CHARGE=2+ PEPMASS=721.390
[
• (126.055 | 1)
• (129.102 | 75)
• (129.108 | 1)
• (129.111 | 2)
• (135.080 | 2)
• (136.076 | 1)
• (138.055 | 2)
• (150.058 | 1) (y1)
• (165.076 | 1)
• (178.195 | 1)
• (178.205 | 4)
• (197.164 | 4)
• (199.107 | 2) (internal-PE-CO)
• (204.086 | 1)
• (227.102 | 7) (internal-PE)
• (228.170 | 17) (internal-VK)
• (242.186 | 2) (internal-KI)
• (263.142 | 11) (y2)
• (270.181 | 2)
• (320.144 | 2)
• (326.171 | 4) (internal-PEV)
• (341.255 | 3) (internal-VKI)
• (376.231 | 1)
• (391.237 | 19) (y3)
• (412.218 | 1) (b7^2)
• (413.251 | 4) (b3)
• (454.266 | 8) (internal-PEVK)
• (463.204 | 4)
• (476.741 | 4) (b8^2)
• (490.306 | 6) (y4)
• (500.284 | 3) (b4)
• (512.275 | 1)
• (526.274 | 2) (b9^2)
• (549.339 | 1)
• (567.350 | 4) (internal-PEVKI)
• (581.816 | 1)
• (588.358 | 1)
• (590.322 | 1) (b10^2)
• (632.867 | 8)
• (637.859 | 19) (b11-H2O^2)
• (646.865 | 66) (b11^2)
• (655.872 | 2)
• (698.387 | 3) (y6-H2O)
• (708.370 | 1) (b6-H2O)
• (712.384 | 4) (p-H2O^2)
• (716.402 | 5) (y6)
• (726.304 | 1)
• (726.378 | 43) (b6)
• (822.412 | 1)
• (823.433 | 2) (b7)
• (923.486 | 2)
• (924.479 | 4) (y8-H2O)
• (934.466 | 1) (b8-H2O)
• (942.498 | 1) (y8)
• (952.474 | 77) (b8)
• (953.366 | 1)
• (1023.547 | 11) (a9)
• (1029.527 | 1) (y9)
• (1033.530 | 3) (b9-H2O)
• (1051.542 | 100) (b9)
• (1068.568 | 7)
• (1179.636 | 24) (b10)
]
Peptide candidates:
- [+42.0106]-TIRSPEPEVKIM	99%
Formula: C63H108N16O20S
Calculated mass: 1440.7647 Da
Backbone bonds with an ion: 8 of 11
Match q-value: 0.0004
Taxon: Physcomitrium patens
Residues whose order the peaks leave open: T1-R3, P5-E6

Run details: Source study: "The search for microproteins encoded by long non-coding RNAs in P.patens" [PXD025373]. The sample was obtained from Physcomitrium patens. The sample: material: gametophore; extract: endogenous peptides. Data were acquired on peptides that had not been treated with a protease. The instrument in this experiment was Q Exactive HF; ions were fragmented by HCD.